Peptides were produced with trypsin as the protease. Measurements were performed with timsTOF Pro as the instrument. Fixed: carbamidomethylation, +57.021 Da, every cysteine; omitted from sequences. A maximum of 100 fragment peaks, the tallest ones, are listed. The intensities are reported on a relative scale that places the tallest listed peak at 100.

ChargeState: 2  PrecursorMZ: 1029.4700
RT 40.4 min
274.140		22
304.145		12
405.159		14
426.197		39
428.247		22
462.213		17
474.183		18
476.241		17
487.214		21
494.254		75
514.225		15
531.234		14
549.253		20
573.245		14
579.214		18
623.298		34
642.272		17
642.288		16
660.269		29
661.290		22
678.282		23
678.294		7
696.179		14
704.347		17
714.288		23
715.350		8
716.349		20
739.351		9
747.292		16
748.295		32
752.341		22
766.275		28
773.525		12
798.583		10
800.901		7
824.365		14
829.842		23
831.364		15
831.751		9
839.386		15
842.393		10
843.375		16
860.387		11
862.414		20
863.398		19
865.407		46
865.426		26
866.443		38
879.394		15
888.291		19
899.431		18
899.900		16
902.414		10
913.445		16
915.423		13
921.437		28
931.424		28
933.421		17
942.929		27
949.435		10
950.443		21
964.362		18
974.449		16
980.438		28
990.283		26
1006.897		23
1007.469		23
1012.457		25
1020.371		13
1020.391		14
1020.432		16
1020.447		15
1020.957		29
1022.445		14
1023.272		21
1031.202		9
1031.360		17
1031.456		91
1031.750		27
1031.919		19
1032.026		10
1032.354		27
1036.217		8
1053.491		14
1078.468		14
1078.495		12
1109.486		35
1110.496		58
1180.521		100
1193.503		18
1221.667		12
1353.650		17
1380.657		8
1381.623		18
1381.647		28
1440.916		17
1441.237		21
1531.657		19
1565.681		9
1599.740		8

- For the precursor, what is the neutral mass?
  Neutral mass = 2 × (m/z − 1.00728) = 2056.925 Da.

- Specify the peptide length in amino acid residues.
  19 residues in total.

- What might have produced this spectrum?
  - SSVSTSESIAEDLEEPSYK	0.99

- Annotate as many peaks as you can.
  274.140 b3+; 405.159 internal STSE; 462.213 b5+; 476.241 y4-H2O+; 494.254 y4+; 531.234 b6-H2O+; 549.253 b6+; 623.298 y5+; 660.269 b7-H2O+; 678.294 b7+; 752.341 y6+; 860.387 b9-H2O+; 865.426 y7+; 931.424 b10-H2O+; 933.421 y17-H2O++; 949.435 b10+; 980.438 y8+; 1020.447 parent-H2O++; 1020.957 parent-NH3++; 1078.495 b11+; 1109.486 y9+; 1180.521 y10+; 1193.503 b12+; 1380.657 y12+

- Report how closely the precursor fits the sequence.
  The expected m/z is 1029.4735, making the error -3.4 ppm.

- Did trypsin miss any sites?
  Count: 0.

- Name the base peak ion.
  m/z 1180.521 corresponds to y10+, i.e. the last 10 residues (AEDLEEPSYK), charge 1+.

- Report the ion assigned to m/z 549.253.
  The peak at m/z 549.253 is assigned to b6+, which represents the first 6 residues (SSVSTS), charge 1+.